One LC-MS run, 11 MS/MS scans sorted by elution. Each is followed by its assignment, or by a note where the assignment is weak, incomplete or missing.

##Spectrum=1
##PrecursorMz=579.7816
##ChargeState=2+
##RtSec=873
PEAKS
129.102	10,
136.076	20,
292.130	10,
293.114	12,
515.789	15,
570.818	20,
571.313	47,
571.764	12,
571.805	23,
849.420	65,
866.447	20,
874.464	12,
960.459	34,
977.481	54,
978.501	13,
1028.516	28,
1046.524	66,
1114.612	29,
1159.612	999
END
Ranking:
- YKRESGQQY - 80%
Neutral mass: 1157.549 Da
Assigned peaks: immonium Y 136.076, y2-H2O+ 292.130, y2-NH3+ 293.114, b7+ 849.420, b8-NH3+ 960.459, b8+ 977.481

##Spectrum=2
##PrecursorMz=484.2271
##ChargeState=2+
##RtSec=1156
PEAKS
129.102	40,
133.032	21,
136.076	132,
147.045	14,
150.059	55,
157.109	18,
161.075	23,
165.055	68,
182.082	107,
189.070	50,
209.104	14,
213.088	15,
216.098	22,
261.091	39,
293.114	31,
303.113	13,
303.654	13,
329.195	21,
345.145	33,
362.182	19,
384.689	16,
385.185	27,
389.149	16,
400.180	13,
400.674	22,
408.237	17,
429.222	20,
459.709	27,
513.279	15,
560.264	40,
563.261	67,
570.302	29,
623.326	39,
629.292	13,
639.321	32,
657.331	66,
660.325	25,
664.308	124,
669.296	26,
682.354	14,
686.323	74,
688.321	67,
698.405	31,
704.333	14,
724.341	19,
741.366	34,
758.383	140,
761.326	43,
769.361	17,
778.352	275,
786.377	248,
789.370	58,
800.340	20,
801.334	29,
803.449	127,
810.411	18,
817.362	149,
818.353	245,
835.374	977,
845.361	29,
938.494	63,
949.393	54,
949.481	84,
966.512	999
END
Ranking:
- RTAPSGSEY - 90%
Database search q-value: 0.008; Source protein: Pleiotropic regulator 1 (PLRG1, O43660); Neutral mass: 966.440 Da; Order not fixed by the main ion series: R1-A3, P4-S5
Assigned peaks: immonium Y 136.076, y1+ 182.082, y2-H2O+ 293.114, b3+ 329.195, b8-H2O++ 384.689, b4-H2O+ 408.237, b5+ 513.279, b6+ 570.302, b7-H2O+ 639.321, b7+ 657.331, a8+ 758.383, b8+ 786.377
Likely co-fragmented peptide: MGNTRQEM, charge 2, m/z 483.71; its peaks: y1+ 150.059, b2+ 189.070, b3+ 303.113, b5+ 560.264, y4+ 563.261, y5+ 664.308, b6+ 688.321, y6+ 778.352, b7+ 817.362, y7+ 835.374

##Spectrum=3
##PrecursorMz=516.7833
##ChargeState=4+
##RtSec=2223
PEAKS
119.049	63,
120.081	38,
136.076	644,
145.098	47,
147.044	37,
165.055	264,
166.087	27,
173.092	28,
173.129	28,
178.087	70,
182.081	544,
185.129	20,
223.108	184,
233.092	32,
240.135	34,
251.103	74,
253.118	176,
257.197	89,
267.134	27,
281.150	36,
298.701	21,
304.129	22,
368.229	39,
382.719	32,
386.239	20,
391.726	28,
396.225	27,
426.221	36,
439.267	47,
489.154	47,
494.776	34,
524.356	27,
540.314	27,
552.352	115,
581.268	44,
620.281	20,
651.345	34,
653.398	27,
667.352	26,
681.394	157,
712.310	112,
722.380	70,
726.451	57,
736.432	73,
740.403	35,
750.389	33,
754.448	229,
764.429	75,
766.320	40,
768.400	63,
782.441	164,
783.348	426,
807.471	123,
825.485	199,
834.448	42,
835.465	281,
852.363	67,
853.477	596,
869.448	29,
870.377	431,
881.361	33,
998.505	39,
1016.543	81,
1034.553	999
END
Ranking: unassigned
Neutral mass: 2063.104 Da

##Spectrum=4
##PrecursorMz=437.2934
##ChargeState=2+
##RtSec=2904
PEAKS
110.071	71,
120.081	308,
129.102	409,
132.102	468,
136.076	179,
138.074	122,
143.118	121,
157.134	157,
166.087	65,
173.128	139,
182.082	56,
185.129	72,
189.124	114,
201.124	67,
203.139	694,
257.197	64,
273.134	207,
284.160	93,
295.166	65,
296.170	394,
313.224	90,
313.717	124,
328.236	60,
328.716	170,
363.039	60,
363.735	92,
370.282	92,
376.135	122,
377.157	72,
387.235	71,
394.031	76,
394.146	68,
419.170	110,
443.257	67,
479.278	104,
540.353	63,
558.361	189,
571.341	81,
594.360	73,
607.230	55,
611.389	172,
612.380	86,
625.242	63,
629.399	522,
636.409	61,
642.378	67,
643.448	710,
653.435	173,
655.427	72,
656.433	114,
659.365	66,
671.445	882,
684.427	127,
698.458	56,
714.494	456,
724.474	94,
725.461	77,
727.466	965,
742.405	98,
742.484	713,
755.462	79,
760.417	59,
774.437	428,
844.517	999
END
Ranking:
- KKLSTIAL - 90%
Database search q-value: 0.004; Neutral mass: 872.572 Da; Order not fixed by the main ion series: S4-T5
Assigned peaks: y1+ 132.102, y2-H2O+ 185.129, y2+ 203.139, b2+ 257.197, b3+ 370.282, b5-H2O+ 540.353, b5+ 558.361, a6+ 643.448, b6-H2O+ 653.435, b6+ 671.445, b7-H2O+ 724.474, b7-NH3+ 725.461, y7-H2O+ 727.466, b7+ 742.484

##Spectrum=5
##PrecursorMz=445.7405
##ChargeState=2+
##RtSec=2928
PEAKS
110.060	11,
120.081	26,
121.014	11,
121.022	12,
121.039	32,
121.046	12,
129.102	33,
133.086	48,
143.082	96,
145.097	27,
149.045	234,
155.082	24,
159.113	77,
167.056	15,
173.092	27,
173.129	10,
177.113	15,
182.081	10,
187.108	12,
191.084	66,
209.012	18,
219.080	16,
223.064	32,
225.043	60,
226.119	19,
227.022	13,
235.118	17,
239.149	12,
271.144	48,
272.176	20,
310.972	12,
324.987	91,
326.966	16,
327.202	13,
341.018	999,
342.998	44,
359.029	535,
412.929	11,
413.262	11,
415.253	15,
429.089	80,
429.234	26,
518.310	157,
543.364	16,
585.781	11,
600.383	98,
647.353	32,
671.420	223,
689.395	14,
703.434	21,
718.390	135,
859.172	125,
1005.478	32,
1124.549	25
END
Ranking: unidentified
Neutral mass: 889.466 Da

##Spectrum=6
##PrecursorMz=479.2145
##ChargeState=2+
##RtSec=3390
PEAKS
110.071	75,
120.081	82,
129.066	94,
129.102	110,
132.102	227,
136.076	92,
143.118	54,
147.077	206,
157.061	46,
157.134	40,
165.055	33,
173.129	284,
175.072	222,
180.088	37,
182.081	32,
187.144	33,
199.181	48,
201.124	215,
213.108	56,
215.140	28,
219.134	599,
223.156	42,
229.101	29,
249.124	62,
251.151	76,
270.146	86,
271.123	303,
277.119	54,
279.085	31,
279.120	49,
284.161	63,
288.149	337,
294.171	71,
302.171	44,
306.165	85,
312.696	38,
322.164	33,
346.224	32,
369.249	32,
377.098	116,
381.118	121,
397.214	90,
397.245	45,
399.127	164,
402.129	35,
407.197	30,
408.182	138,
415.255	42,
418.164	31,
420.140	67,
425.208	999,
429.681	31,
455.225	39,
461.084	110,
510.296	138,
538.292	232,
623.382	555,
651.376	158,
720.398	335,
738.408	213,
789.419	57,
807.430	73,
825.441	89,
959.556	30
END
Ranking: no reliable match
Neutral mass: 956.414 Da

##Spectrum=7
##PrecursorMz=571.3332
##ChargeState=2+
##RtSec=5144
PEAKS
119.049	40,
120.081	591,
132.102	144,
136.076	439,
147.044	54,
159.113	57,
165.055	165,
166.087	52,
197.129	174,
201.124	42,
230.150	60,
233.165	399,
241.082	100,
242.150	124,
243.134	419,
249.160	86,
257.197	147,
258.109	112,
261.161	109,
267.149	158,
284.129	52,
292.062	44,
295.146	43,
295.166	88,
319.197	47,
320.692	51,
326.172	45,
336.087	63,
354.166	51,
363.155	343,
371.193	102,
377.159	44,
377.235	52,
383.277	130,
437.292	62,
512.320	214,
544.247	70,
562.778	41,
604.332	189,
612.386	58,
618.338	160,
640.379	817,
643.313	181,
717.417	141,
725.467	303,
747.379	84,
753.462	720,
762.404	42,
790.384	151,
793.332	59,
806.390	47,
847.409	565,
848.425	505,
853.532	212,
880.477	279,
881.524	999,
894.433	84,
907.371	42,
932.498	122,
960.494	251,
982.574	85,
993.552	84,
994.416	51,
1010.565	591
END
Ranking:
- RLLEQLQEI - 90%
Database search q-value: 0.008; Source protein: GRIP1-associated protein 1 (GRIPAP1, Q4V328); Neutral mass: 1140.652 Da; Order not fixed by the main ion series: R1-L3
Assigned peaks: y1+ 132.102, y2-H2O+ 243.134, b5++ 320.692, y3-H2O+ 371.193, b6++ 377.235, b3+ 383.277, b4+ 512.320, a5+ 612.386, b5+ 640.379, a6+ 725.467, b6+ 753.462, a7+ 853.532, b7+ 881.524, a8+ 982.574, b8+ 1010.565

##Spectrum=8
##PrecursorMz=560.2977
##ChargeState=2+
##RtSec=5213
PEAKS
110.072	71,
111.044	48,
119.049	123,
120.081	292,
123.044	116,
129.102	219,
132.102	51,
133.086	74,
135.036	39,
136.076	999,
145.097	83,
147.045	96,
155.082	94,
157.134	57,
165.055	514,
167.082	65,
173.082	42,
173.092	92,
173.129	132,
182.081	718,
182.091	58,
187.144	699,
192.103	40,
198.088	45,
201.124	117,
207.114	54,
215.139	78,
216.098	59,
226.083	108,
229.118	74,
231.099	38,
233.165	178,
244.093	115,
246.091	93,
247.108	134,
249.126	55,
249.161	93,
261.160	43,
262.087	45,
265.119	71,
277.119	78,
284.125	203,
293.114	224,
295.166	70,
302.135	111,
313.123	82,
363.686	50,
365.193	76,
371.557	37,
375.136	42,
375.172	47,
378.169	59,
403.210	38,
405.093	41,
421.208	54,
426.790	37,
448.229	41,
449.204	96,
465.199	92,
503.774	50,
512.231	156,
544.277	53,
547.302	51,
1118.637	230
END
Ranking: no reliable match
Neutral mass: 1118.581 Da

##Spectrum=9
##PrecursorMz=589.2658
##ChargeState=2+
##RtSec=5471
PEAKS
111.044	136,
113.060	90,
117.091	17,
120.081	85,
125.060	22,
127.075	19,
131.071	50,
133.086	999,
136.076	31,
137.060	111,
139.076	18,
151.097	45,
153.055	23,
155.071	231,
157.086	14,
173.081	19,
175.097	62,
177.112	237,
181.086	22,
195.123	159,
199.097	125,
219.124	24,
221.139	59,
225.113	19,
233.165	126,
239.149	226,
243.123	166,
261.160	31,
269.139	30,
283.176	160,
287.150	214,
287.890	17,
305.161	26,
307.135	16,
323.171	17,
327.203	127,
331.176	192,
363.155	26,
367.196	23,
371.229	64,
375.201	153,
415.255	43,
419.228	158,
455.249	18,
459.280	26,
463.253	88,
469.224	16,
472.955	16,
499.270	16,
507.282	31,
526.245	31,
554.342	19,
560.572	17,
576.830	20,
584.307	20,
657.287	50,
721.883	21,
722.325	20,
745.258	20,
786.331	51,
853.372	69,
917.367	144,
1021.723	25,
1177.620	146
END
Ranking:
- FLMEMGFRM(+15.99) - 85%
- FLMEM(+15.99)GFRM - 5%
These differ only in where the modification sits.
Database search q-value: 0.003; Source protein: Mediator of RNA polymerase II transcription subunit 18 (MED18, Q9BUE0); Neutral mass: 1176.517 Da; Order not fixed by the main ion series: F1-L2, F7-M9
Assigned peaks (first sequence): immonium F 120.081, a2+ 233.165, b2+ 261.160, y3+ 469.224, y4+ 526.245, y5+ 657.287, y6+ 786.331, y7-CH4SO+ 853.372, y7+ 917.367

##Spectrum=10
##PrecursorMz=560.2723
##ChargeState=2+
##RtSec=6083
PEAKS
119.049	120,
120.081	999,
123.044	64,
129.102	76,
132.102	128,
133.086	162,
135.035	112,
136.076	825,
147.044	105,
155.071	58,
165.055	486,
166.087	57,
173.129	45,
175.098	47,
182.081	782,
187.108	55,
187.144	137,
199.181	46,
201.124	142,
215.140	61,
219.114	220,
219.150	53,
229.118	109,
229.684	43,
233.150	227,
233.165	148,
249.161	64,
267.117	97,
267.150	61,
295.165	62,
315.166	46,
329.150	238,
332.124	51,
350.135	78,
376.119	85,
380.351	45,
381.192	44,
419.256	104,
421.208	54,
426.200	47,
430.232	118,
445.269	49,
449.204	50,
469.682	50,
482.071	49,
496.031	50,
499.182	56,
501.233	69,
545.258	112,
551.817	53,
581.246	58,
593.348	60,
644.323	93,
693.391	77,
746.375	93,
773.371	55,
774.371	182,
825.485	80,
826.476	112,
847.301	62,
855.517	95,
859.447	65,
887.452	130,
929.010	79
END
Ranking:
- VTETNVFFY - 90%
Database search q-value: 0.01; Source protein: Protein transport protein Sec24C (SEC24C, P53992); Neutral mass: 1118.530 Da; Order not fixed by the main ion series: V1-T2, E3-N5
Assigned peaks: immonium F 120.081, immonium Y 136.076, a2+ 173.129, y1+ 182.081, b2+ 201.124, int. TNV 315.166, y2+ 329.150, b5+ 545.258, b6+ 644.323, b7-NH3+ 774.371

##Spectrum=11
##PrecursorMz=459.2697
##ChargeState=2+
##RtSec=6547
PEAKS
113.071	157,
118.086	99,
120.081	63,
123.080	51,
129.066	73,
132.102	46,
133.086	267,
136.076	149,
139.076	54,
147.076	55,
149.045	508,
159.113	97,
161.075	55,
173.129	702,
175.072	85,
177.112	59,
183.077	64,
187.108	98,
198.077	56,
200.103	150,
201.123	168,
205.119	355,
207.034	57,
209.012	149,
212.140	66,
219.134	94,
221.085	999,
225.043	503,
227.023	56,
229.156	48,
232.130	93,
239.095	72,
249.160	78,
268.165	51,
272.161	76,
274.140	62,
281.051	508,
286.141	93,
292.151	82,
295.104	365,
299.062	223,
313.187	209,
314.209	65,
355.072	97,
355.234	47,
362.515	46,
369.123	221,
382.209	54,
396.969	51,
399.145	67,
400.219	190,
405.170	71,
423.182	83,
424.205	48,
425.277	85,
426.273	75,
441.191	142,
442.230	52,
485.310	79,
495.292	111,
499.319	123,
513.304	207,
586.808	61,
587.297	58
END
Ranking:
- SIAQIISSV - 98%
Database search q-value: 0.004; Source protein: Ras-responsive element-binding protein 1 (RREB1, Q92766); Neutral mass: 916.525 Da; Order not fixed by the main ion series: S1-I2
Assigned peaks: y1+ 118.086, a2+ 173.129, y2-H2O+ 187.108, b2+ 201.123, y2+ 205.119, b3+ 272.161, y3-H2O+ 274.140, y3+ 292.151, int. IAQ 313.187, int. IIS 314.209, int. QII 355.234, b4-H2O+ 382.209, b4+ 400.219, int. IAQI 426.273, a5+ 485.310, b5-H2O+ 495.292, b5+ 513.304

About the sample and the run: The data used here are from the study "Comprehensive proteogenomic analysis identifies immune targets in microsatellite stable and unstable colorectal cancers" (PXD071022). Material from Homo sapiens was analysed. Experimental condition: material: primary tumor tissue (colon); clinical group: colorectal adenocarcinoma; extract: HLA class I peptides (W6/32 immunoprecipitation). A protease was not used on the sample before the peptides were measured. For these measurements the instrument was Orbitrap Ascend.